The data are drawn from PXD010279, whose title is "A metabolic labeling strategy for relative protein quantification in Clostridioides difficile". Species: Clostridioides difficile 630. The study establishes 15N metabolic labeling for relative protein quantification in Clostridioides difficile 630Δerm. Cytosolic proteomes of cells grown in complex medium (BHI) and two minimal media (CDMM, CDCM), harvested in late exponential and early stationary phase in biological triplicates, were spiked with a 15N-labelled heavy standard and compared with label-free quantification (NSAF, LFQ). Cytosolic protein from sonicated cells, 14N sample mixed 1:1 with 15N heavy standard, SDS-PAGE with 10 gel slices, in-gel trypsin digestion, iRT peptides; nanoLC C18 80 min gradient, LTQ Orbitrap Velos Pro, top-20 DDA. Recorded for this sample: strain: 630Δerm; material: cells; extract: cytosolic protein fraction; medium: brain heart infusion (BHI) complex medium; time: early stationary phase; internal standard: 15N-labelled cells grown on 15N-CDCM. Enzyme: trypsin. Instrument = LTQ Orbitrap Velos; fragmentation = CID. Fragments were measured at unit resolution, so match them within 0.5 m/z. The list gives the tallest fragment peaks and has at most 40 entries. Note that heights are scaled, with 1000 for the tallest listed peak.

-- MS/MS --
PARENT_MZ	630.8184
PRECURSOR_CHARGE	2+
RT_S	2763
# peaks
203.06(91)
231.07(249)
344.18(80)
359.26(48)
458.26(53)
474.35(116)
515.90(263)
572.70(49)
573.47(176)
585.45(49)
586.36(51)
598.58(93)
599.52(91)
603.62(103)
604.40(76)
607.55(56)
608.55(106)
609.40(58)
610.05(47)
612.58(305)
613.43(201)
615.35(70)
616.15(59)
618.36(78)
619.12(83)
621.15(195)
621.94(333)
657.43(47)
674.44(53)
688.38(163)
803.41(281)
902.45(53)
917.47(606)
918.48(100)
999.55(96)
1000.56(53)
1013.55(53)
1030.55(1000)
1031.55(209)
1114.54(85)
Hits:
- TELNDDVDLVK (prob. 99%)
Modified residues: none
Elemental formula: C53H89N13O22
Calculated mass: 1259.6245 Da
Precursor mass error: -1.8 ppm
Share of listed intensity explained: 66%
Measured neutral mass: 1259.622 Da
Residues whose order the peaks leave open: T1-E2, L9-V10
Identified fragments:
203.06,a2
231.07,b2
344.18,b3
359.26,y3
458.26,b4
474.35,y4
515.90,y9^2
573.47,y5
621.94,precursor-H2O^2
688.38,y6
803.41,y7
902.45,b8
917.47,y8
918.48,y8 isotope
1013.55,y9-NH3
1030.55,y9
1031.55,y9 isotope
1114.54,b10